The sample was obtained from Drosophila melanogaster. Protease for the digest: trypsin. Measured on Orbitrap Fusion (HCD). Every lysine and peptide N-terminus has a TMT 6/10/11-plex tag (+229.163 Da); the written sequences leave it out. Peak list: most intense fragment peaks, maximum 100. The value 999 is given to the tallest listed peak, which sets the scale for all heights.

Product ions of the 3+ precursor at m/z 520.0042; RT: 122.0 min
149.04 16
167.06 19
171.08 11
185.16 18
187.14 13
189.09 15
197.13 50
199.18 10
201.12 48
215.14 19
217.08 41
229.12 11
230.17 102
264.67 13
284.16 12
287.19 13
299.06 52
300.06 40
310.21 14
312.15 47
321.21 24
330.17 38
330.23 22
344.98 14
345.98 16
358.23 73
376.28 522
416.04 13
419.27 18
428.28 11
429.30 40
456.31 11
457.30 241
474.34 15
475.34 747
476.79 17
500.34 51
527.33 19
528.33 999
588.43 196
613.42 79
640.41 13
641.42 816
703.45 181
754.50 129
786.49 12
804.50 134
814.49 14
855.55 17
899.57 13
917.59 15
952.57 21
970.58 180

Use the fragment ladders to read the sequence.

For precursor m/z 520.0042 and charge 3+: neutral mass 1556.991 Da.

y series, reading in from the C-terminus, initial value water plus a proton (19.018):
y1 376.28: +357.26 = K(+229.16)
y2 475.34: +99.06 = V
y3 588.43: +113.09 = L/I
y4 703.45: +115.02 = D
y5 804.50: +101.05 = T
y6 917.59: +113.09 = L/I
The whole peptide (MH+) lies 640.41 above the last y ion, matching a gap, left open

b series, read from the N-terminus, starting from a proton (1.007):
b1 287.19: +286.18 = G with the terminal +229.16
b2 358.23: +71.04 = A
b3 457.30: +99.07 = V
b4 528.33: +71.03 = A
b5 641.42: +113.09 = L/I
b6 754.50: +113.08 = L/I
b7 855.55: +101.05 = T
b8 970.58: +115.03 = D
From: last b ion; to: whole peptide (MH+ - H2O); difference: 569.41 = a gap, left open

Answer: the peptide is GAVAILTDIVK, with calculated mass 1556.991 Da. The mass differences alone cannot distinguish L from I.

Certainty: 99%
Assigned peaks: {"187.14": "int(LT-CO)", "189.09": "int(TD-CO)", "197.13": "int(LT-H2O)", "201.12": "int(DI-CO)", "215.14": "int(LT)", "217.08": "int(TD)", "229.12": "int(DI)", "230.17": "intact tag", "287.19": "b1", "312.15": "int(LTD-H2O)", "330.17": "int(LTD)", "330.23": "a2", "358.23": "b2", "376.28": "y1", "429.30": "a3", "457.30": "b3", "475.34": "y2", "500.34": "a4", "528.33": "b4", "588.43": "y3", "613.42": "a5", "641.42": "b5", "703.45": "y4", "754.50": "b6", "786.49": "y5-H2O", "804.50": "y5", "855.55": "b7", "899.57": "y6-H2O", "917.59": "y6", "952.57": "b8-H2O", "970.58": "b8"}